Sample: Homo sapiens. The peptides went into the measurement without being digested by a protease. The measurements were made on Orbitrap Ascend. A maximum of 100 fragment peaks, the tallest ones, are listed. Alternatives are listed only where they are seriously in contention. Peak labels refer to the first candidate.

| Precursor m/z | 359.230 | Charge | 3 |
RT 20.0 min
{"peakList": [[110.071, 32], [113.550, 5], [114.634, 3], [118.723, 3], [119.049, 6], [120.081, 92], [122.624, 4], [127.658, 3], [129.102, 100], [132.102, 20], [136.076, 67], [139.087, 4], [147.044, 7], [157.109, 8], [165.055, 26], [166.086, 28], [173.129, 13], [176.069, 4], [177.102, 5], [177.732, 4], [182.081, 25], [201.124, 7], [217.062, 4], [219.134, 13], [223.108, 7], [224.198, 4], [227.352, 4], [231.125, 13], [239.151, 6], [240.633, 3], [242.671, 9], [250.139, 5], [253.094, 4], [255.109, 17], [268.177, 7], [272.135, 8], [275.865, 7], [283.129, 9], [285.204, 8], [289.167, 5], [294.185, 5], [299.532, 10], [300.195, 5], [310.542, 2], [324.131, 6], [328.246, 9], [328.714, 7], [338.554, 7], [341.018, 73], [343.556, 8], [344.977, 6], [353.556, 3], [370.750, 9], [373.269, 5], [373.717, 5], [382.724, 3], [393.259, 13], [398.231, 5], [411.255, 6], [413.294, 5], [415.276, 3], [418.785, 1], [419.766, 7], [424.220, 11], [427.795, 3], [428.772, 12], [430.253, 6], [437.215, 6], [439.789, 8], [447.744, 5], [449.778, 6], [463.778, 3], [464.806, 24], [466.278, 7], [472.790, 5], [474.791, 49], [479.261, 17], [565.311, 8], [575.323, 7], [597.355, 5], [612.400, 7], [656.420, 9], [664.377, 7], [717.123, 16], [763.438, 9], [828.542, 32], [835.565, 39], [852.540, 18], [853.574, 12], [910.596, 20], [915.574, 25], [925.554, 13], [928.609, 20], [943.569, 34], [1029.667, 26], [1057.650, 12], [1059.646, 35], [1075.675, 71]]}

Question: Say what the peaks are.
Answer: 166.09 = y1, 223.11 = y2, 285.20 = b2, 242.67 = b4++, 612.40 = b5, 370.75 = b6++, 853.57 = b7, 910.60 = b8, 575.32 = y5-NH3, 268.18 = b2-NH3, 835.57 = b7-H2O, 328.25 = a3, 353.56 = p-NH3+++, 1075.68 = p, 120.08 = immonium F

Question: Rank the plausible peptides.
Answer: RKAKQKLGF, probability 0.99

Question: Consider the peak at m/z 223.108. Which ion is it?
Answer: Ion y2 is the peak at m/z 223.108: the last 2 residues (GF), charge 1+.

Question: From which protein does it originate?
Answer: DDB1- and CUL4-associated factor 1 (DCAF1, Q9Y4B6), residues 279 to 287.

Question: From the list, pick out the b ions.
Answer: b2, b4, b5, b6, b7 and b8.